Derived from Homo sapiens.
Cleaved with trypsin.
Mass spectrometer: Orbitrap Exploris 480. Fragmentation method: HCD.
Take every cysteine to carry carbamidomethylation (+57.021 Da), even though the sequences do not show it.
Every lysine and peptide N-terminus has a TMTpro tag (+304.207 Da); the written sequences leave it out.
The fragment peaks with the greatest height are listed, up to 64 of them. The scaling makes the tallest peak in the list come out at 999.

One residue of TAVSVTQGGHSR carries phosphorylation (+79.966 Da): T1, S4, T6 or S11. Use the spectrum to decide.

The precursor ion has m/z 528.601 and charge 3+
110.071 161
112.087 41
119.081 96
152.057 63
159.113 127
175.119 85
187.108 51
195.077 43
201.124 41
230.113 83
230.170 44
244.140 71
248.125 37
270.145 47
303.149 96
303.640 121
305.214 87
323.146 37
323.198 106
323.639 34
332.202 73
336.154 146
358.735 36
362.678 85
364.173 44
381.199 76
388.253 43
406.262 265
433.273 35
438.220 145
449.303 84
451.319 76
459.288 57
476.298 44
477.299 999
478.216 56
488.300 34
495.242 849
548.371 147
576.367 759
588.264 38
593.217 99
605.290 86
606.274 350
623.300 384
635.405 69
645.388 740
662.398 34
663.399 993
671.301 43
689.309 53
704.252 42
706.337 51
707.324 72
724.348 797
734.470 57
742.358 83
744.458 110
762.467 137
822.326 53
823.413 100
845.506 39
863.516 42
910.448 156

S11 accounts for y5 at 593.217 and b6 at 863.516, which T6 cannot do. Fits S11, not S4: y5 at 593.217, b4 at 663.399 and b5 at 762.467. The fragment evidence, b2 at 477.299, b3 at 576.367 and b4 at 663.399, agrees with S11 but not with T1. The peptide is TAVSVTQGGHS[Phospho]R, with the modification on S11.

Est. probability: 99%
Assignments: 110.071 imm H; 112.087 imm R-NH3; 159.113 VS-CO internal; 175.119 y1; 187.108 VS internal; 201.124 VT internal; 230.113 TQ internal; 244.140 y2-H3PO4; 248.125 y5-H3PO4++; 305.214 tag ion; 362.678 y7-H3PO4++; 381.199 y3-H3PO4; 406.262 b1; 438.220 y4-H3PO4; 449.303 a2; 459.288 b2-H2O; 477.299 b2; 495.242 y5-H3PO4; 548.371 a3; 576.367 b3; 593.217 y5; 623.300 y6-H3PO4; 635.405 a4; 645.388 b4-H2O; 663.399 b4; 704.252 y6-NH3; 724.348 y7-H3PO4; 734.470 a5; 744.458 b5-H2O; 762.467 b5; 822.326 y7; 823.413 y8-H3PO4; 845.506 b6-H2O; 863.516 b6; 910.448 y9-H3PO4